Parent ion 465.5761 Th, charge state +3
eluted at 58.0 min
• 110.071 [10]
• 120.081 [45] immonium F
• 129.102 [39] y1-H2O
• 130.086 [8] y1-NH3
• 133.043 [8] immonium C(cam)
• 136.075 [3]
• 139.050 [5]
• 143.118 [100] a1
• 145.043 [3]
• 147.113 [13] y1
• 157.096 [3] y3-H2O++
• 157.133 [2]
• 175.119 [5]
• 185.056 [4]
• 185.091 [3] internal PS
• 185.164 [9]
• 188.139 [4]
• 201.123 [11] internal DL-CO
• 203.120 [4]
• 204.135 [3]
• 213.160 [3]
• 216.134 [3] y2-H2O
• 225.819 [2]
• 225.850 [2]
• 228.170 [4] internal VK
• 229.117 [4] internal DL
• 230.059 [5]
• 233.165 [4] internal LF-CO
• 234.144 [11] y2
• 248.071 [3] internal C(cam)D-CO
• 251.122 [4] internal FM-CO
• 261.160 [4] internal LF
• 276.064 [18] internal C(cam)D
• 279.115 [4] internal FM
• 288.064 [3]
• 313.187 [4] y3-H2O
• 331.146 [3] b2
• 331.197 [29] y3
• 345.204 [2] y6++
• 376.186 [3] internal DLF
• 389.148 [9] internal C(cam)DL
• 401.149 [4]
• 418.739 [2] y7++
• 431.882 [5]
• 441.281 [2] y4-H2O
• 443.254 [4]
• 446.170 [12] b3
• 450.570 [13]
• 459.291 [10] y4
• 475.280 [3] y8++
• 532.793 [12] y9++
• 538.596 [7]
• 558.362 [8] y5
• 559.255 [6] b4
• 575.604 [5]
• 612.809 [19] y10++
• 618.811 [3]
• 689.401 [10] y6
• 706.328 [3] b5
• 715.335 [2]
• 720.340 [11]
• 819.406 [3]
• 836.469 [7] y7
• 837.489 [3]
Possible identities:
- (cam)-LC(cam)DLFMVKPSK (90%)
Calculated mass: 1393.7098 Da; Intensity explained: 77%; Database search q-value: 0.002; Protein's organism: Homo sapiens; Measured neutral mass: 1393.706 Da

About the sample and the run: The sample originates from Homo sapiens. Sample details: strain: Expi293F; material: purified recombinant PBAF complex bound to acetylated nucleosome; treatment: DSS cross-linking with ADP-BeF3. Protease used: trypsin. Instrument = Q Exactive; fragmentation = HCD.